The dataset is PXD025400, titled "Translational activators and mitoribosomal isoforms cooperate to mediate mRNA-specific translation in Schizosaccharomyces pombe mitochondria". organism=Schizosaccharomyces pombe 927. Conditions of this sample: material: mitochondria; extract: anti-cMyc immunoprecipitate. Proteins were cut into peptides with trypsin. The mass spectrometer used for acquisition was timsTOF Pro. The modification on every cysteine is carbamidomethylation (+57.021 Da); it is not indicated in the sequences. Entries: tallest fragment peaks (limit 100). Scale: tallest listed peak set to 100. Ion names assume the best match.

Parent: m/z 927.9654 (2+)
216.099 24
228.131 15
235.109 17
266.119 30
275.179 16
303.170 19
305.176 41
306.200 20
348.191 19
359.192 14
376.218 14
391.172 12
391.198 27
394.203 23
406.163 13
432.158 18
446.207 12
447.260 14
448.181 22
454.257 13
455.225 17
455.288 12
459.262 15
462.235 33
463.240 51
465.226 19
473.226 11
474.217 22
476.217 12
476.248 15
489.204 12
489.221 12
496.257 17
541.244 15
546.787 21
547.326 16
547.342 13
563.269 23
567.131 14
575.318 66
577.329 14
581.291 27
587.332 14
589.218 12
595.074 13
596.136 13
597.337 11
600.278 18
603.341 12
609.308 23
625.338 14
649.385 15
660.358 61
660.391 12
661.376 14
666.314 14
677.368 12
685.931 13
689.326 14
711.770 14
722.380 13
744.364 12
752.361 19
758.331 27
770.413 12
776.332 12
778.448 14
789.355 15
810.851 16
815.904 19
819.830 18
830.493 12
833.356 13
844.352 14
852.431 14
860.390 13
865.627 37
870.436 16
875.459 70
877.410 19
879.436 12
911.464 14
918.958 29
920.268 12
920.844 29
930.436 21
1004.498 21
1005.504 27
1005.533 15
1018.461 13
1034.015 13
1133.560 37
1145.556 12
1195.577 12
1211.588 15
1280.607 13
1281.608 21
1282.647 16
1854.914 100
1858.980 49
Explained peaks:
- 376.22: y4
- 603.34: y6 +NI
- 660.36: y7 +G
- 875.46: y9 +SQ
- 1004.50: y10 +E
- 1280.61: y12 +FE
- 228.13: b2 +VQ
- 391.20: b3 +Y
- 462.24: b4 +A
- 575.32: b5 +L
- 722.38: b6 +F
- 1195.58: b10
- 359.19: y4-NH3
- 770.41: y8-H2O
- 547.33: a5
- 918.96: precursor-H2O²⁺
- 1854.91: precursor
- 348.19: internal YAL
- 406.16: internal FEE
- 476.25: internal QYAL
- 1281.61: y12 iso1
What it could be:
- VQYALFEESQGNIASAK - almost certain, 99%
Modified residues: none | Chemical formula: C82H127N21O28 | Error: +0.2 ppm | Explained intensity: 30% | Cleavages seen: 10 of 16 | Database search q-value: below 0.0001 | Protein: Pre-mRNA-processing factor 39 (prp39, O74970) | Residues: 357-373 | Protein's organism: Schizosaccharomyces pombe